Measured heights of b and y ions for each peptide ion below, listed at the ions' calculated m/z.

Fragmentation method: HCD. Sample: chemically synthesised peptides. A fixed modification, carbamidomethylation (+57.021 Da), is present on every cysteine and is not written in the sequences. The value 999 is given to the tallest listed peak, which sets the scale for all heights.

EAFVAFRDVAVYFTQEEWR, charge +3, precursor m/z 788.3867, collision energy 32
175.119 218 y1
201.087 237 b2
348.155 176 b3
361.198 339 y2
374.175 22 y5++
424.698 75 y6++
447.224 30 b4
490.241 215 y3
498.233 38 y7++
518.261 123 b5
518.267 123 b9++
553.785 108 b10++
603.319 26 b11++
619.283 413 y4
747.342 449 y5
821.430 26 b7
848.390 999 y6
923.450 118 y14++
936.457 117 b8
958.968 337 y15++
995.458 766 y7
1008.502 273 y16++
1035.526 111 b9
1082.036 198 y17++
1106.563 526 b10
1158.521 486 y8
1205.631 519 b11
1257.590 106 y9
1328.627 37 y10
1368.695 138 b12

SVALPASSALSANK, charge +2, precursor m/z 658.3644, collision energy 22
147.113 6 y1
187.108 135 b2
258.145 780 b3
261.156 13 y2
332.193 12 y3
371.229 536 b4
419.225 34 y4
468.282 13 b5
473.254 301 y10++
529.796 108 y11++
532.309 12 y5
539.319 12 b6
565.314 37 y12++
603.346 13 y6
614.848 2 y13++
626.351 9 b7
690.378 21 y7
713.383 4 b8
777.410 27 y8
784.420 5 b9
848.447 22 y9
897.504 9 b10
945.500 999 y10
984.536 3 b11
1055.573 2 b12
1058.584 37 y11
1129.621 86 y12
1169.616 2 b13

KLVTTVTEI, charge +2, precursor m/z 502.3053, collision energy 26
132.102 794 y1
242.186 35 b2
261.145 164 y2
341.255 238 b3
362.192 197 y3
372.237 121 b7++
442.302 75 b4
543.350 178 b5
642.419 592 b6
743.466 566 b7
872.509 999 b8

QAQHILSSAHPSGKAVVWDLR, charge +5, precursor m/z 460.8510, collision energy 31
175.119 244 y1
200.103 28 b2
288.203 999 y2
289.656 16 b5++
295.158 18 y4++
328.162 20 b3
344.692 38 y5++
403.230 250 y3
409.900 65 y11+++
455.586 38 y12+++
465.220 47 b4
468.749 29 b9++
479.265 26 y13+++
505.267 19 b15+++
508.276 38 y14+++
522.303 42 y9++
537.278 118 b10++
537.286 118 y15+++
565.819 69 y10++
571.313 18 b17+++
574.981 32 y16+++
578.305 49 b5
589.309 753 y4
614.346 260 y11++
657.831 27 b13++
682.875 16 y12++
688.378 363 y5
709.376 14 b20+++
761.910 22 y14++
787.446 136 y6
805.426 94 y15++
858.483 96 y7
865.453 27 b8
936.490 16 b9
1043.600 14 y9
1130.632 15 y10
1227.684 35 y11

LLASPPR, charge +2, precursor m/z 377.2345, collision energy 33
175.119 93 y1
227.175 178 b2
228.632 6 y4++
272.172 29 y2
298.213 21 b3
369.224 158 y3
456.257 217 y4
527.294 999 y5
640.378 164 y6